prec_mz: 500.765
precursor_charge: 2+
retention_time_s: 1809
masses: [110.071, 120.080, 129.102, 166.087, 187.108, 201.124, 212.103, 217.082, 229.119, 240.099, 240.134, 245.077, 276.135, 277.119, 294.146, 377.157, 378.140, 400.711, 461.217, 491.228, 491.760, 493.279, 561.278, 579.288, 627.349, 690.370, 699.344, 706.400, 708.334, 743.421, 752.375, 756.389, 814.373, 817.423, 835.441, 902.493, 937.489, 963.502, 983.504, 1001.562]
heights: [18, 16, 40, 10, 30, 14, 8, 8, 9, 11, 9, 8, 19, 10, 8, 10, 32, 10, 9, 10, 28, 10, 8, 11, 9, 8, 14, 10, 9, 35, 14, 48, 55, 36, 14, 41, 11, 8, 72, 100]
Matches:
1) QEHIAKQF	99%
Molecular formula: C45H69N13O13
Theoretical neutral mass: 999.5138 Da
Cleavages seen: 5 of 7
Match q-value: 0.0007
Source protein: Inositol 1,4,5-trisphosphate-gated calcium channel ITPR3 (ITPR3, Q14573)
Protein positions: 571-578
Taxon: Homo sapiens
Precursor neutral mass: 999.515 Da
Stretches of unproven order: Q1-E2, H3-I4
Fragment assignments:
110.07 imm. H
120.08 imm. F
166.09 y1
240.10 b2-18
276.14 y2-18
277.12 y2-17
294.15 y2
377.16 b3-18
378.14 b3-17
491.23 b4-17
491.76 parent-18^2+
493.28 y4
561.28 b5-18
579.29 b5
743.42 y6
817.42 b7-18
835.44 b7

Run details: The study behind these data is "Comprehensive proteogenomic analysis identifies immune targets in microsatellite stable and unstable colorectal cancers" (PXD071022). The sample under study is from Homo sapiens. Recorded for this sample: material: primary tumor tissue (large intestine); clinical group: colorectal adenocarcinoma; extract: HLA class I peptides (W6/32 immunoprecipitation). The spectra come from peptides that were not subjected to protease digestion. Instrument: Orbitrap Ascend.